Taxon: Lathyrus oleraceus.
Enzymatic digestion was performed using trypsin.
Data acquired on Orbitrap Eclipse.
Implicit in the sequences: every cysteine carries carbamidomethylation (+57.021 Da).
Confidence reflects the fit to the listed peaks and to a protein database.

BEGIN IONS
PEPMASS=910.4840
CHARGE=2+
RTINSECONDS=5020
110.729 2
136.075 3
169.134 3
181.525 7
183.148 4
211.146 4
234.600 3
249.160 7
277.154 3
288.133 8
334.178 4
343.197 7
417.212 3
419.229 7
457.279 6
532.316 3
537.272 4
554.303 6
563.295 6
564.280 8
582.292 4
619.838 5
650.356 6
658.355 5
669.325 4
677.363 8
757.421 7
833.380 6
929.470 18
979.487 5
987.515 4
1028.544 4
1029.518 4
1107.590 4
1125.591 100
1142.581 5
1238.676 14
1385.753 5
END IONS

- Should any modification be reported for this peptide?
  No, none.

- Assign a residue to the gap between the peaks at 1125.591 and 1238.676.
  The spacing comes out at 113.085. That corresponds to leucine or isoleucine (L/I), residue mass 113.084.

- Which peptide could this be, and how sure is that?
  LYGTFLPVGDVNSPNVK
How sure: 99%

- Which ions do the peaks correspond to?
  1125.59 → y11
929.47 → y9
1238.68 → y12
677.36 → b6-H2O
564.28 → b5-H2O
249.16 → a2
757.42 → y7
419.23 → int. GTFL
343.20 → y3-NH3
554.30 → y11-H2O++
457.28 → y4
563.30 → y11++
1385.75 → y13
658.36 → y6
619.84 → y12++
1028.54 → y10
211.15 → int. LP
582.29 → b5
1107.59 → y11-H2O
183.15 → int. LP-CO
334.18 → b3
417.21 → b4-H2O
277.15 → b2
136.08 → imm(Y)